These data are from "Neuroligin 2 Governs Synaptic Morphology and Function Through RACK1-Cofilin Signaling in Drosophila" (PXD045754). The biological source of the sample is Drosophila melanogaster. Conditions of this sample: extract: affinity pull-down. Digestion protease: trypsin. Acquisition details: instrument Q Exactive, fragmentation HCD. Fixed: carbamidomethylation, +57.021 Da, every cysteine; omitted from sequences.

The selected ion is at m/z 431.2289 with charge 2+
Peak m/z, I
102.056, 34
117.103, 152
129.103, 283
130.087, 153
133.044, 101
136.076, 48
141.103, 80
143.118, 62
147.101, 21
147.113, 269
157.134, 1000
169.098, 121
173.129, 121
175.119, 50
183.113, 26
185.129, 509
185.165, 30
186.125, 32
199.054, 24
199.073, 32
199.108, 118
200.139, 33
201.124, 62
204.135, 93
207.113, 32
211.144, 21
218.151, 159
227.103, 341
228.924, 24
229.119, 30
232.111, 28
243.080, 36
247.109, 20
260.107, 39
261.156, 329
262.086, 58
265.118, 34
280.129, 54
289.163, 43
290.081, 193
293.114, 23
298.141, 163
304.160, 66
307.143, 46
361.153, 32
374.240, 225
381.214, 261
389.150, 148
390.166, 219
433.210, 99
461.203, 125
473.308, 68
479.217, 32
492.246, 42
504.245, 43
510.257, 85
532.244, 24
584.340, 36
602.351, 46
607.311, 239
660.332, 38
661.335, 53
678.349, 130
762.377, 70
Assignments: 102.06 E immonium | 129.10 y(1)-H2O | 130.09 y(1)-NH3 | 133.04 C(cam) immonium | 147.11 y(1) | 186.13 y(2)-H2O | 204.14 y(2) | 232.11 a(2) | 260.11 b(2) | 261.16 y(3) | 361.15 a(3) | 374.24 y(4) | 389.15 b(3) | 473.31 y(5) | 584.34 y(6)-H2O | 602.35 y(6) | 762.38 y(7)
Candidate: VCEVLGGK, probability 99%
Mods: only the fixed ones; Monoisotopic mass: 860.4426 Da; Error: +0.8 ppm; Backbone bonds with an ion: 7 of 7; From protein: Bent, isoform F (bt, D1YSG0); Position in protein: 7245-7252; Taxon: Drosophila melanogaster; Measured neutral mass: 860.443 Da
Further peaks fit a co-eluting peptide: ALAPEYAK [z=2] - 185.13 b(2) | 218.15 y(2) | 381.21 y(3) | 510.26 y(4) | 607.31 y(5) | 678.35 y(6)